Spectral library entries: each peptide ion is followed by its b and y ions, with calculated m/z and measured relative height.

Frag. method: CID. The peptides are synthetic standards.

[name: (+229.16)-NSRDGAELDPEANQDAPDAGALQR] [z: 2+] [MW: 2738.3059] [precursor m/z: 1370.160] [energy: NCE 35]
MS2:
587.346 / 1% (b(3))
615.357 / 14% (y(6))
702.373 / 10% (b(4))
730.384 / 3% (y(7))
834.385 / 1% (y(16)²⁺)
898.474 / 23% (y(9))
959.474 / 3% (b(7))
1072.558 / 2% (b(8))
1098.504 / 3% (b(19)²⁺)
1127.015 / 1% (b(20)²⁺)
1155.041 / 2% (y(22)²⁺)
1162.533 / 2% (b(21)²⁺)
1187.585 / 100% (b(9))
1219.075 / 1% (b(22)²⁺)
1255.603 / 2% (y(12))
1283.104 / 7% (b(23)²⁺)
1284.638 / 4% (b(10))
1326.640 / 9% (y(13))
1413.681 / 4% (b(11))
1552.735 / 97% (y(15))
1667.762 / 3% (y(16))
1726.819 / 2% (b(14))
1780.846 / 2% (y(17))
1841.846 / 22% (b(15))
1912.883 / 1% (b(16))
1980.926 / 1% (y(19))

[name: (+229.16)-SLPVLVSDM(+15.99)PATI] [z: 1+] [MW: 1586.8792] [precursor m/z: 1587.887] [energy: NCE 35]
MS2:
527.339 / 1% (b(3))
626.407 / 15% (b(4))
739.492 / 29% (b(5))
838.560 / 48% (b(6))
925.592 / 12% (b(7))
962.486 / 1% (y(9))
1040.619 / 100% (b(8))
1158.608 / 5% (y(11))
1187.654 / 29% (b(9))
1271.692 / 2% (y(12))
1284.707 / 1% (b(10))
1355.744 / 9% (b(11))
1456.792 / 13% (b(12))

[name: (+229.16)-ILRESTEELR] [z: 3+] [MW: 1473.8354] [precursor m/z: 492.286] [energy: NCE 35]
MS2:
175.119 / 9% (y(1))
288.203 / 27% (y(2))
306.723 / 9% (b(3)²⁺)
343.254 / 7% (b(1))
371.245 / 5% (b(4)²⁺)
414.761 / 3% (b(5)²⁺)
417.246 / 11% (y(3))
456.338 / 10% (b(2))
465.285 / 6% (b(6)²⁺)
510.259 / 1% (y(8)²⁺)
529.806 / 31% (b(7)²⁺)
546.288 / 9% (y(4))
566.801 / 6% (y(9)²⁺)
594.327 / 100% (b(8)²⁺)
612.439 / 1% (b(3))
647.336 / 9% (y(5))
650.869 / 33% (b(9)²⁺)
734.368 / 8% (y(6))
828.514 / 1% (b(5))
863.411 / 4% (y(7))
1187.647 / 1% (b(8))

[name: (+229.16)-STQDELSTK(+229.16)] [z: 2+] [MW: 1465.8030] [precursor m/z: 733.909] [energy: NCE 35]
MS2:
317.202 / 8% (b(1))
376.276 / 14% (y(1))
418.250 / 5% (b(2))
477.323 / 15% (y(2))
546.308 / 10% (b(3))
564.355 / 35% (y(3))
661.335 / 100% (b(4))
677.440 / 29% (y(4))
790.378 / 27% (b(5))
806.482 / 75% (y(5))
903.462 / 20% (b(6))
921.509 / 18% (y(6))
990.494 / 9% (b(7))
1049.568 / 6% (y(7))
1091.542 / 6% (b(8))
1150.615 / 16% (y(8))

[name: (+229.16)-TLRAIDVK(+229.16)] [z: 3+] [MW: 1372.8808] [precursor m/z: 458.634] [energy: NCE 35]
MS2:
300.705 / 26% (b(3)²⁺)
331.218 / 3% (b(1))
336.224 / 6% (b(4)²⁺)
376.276 / 38% (y(1))
387.750 / 2% (y(5)²⁺)
392.766 / 7% (b(5)²⁺)
444.302 / 18% (b(2))
450.279 / 100% (b(6)²⁺)
465.800 / 2% (y(6)²⁺)
475.344 / 88% (y(2))
499.813 / 6% (b(7)²⁺)
522.342 / 4% (y(7)²⁺)
590.371 / 26% (y(3))
600.403 / 16% (b(3))
703.455 / 4% (y(4))
774.492 / 6% (y(5))
784.524 / 1% (b(5))
899.551 / 4% (b(6))

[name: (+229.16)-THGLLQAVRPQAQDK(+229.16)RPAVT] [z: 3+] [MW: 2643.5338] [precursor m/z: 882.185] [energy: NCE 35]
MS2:
331.218 / 5% (b(1))
376.237 / 1% (b(5)²⁺)
440.266 / 3% (b(6)²⁺)
450.795 / 16% (y(6)²⁺)
468.277 / 5% (b(2))
475.785 / 2% (b(7)²⁺)
525.298 / 5% (b(3))
543.325 / 2% (y(5))
603.369 / 10% (b(9)²⁺)
638.382 / 6% (b(4))
651.896 / 1% (b(10)²⁺)
671.886 / 2% (y(10)²⁺)
715.925 / 3% (b(11)²⁺)
720.412 / 4% (y(11)²⁺)
751.466 / 11% (b(5))
798.463 / 3% (y(12)²⁺)
815.473 / 10% (b(13)²⁺)
847.997 / 10% (y(13)²⁺)
872.986 / 98% (b(14)²⁺)
883.515 / 2% (y(14)²⁺)
900.583 / 100% (y(6))
947.545 / 6% (y(15)²⁺)
950.562 / 4% (b(7))
1004.087 / 5% (y(16)²⁺)
1015.610 / 2% (y(7))
1049.630 / 6% (b(8))
1051.615 / 5% (b(15)²⁺)
1060.629 / 6% (y(17)²⁺)
1089.139 / 13% (y(18)²⁺)
1129.666 / 2% (b(16)²⁺)
1143.668 / 2% (y(8))
1157.669 / 19% (y(19)²⁺)
1178.192 / 2% (b(17)²⁺)
1205.732 / 9% (b(9))
1213.711 / 3% (b(18)²⁺)
1214.705 / 3% (y(9))
1439.817 / 8% (y(11))
1744.966 / 5% (b(14))

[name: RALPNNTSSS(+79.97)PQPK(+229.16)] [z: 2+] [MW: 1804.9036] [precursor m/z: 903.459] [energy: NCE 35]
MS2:
376.276 / 7% (y(1))
473.328 / 1% (y(2))
601.387 / 24% (y(3))
715.825 / 1% (b(13)²⁺)
767.416 / 3% (b(7))
789.890 / 1% (y(12)²⁺)
825.409 / 6% (y(13)²⁺)
854.448 / 100% (b(8))
865.438 / 3% (y(5))
941.480 / 5% (b(9))
1108.478 / 1% (b(10))
1205.531 / 13% (b(11))
1368.636 / 1% (y(10))
1430.642 / 4% (b(13))
1649.810 / 4% (y(13))

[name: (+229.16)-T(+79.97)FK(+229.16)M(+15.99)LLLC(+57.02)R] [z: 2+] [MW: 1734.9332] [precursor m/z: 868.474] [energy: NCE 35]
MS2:
335.150 / 7% (y(2))
411.184 / 34% (b(1))
448.234 / 20% (y(3))
531.777 / 1% (b(4)²⁺)
558.253 / 9% (b(2))
561.318 / 18% (y(4))
588.319 / 11% (b(5)²⁺)
589.851 / 8% (y(7)²⁺)
644.861 / 9% (b(6)²⁺)
663.385 / 72% (y(8)²⁺)
674.402 / 22% (y(5))
701.403 / 26% (b(7)²⁺)
781.418 / 27% (b(8)²⁺)
821.437 / 100% (y(6))
915.510 / 17% (b(3))
1062.546 / 7% (b(4))
1175.630 / 8% (b(5))
1178.695 / 19% (y(7))
1288.714 / 12% (b(6))
1325.764 / 54% (y(8))
1401.798 / 19% (b(7))
1561.829 / 8% (b(8))

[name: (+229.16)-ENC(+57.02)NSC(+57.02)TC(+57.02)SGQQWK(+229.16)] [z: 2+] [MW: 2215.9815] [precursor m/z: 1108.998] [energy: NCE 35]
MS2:
359.213 / 25% (b(1))
376.276 / 90% (y(1))
473.256 / 21% (b(2))
561.782 / 13% (y(7)²⁺)
562.355 / 100% (y(2))
612.306 / 4% (y(8)²⁺)
633.286 / 19% (b(3))
690.414 / 83% (y(3))
692.321 / 8% (y(9)²⁺)
735.837 / 15% (y(10)²⁺)
747.329 / 63% (b(4))
818.472 / 27% (y(4))
834.361 / 21% (b(5))
875.494 / 85% (y(5))
929.895 / 27% (y(13)²⁺)
962.526 / 75% (y(6))
994.392 / 58% (b(6))
1122.556 / 48% (y(7))
1223.604 / 54% (y(8))
1255.470 / 25% (b(8))
1342.502 / 46% (b(9))
1383.635 / 48% (y(9))
1399.524 / 33% (b(10))
1470.667 / 46% (y(10))
1527.582 / 25% (b(11))
1584.710 / 29% (y(11))
1655.641 / 46% (b(12))
1744.740 / 6% (y(12))
1841.720 / 15% (b(13))
1858.783 / 37% (y(13))

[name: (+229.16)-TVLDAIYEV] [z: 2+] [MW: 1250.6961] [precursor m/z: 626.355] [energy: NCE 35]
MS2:
247.129 / 10% (y(2))
410.192 / 31% (y(3))
430.286 / 2% (b(2))
523.276 / 4% (y(4))
543.370 / 6% (b(3))
594.313 / 18% (y(5))
658.397 / 2% (b(4))
709.340 / 2% (y(6))
729.434 / 10% (b(5))
842.518 / 100% (b(6))
1005.582 / 39% (b(7))
1134.624 / 4% (b(8))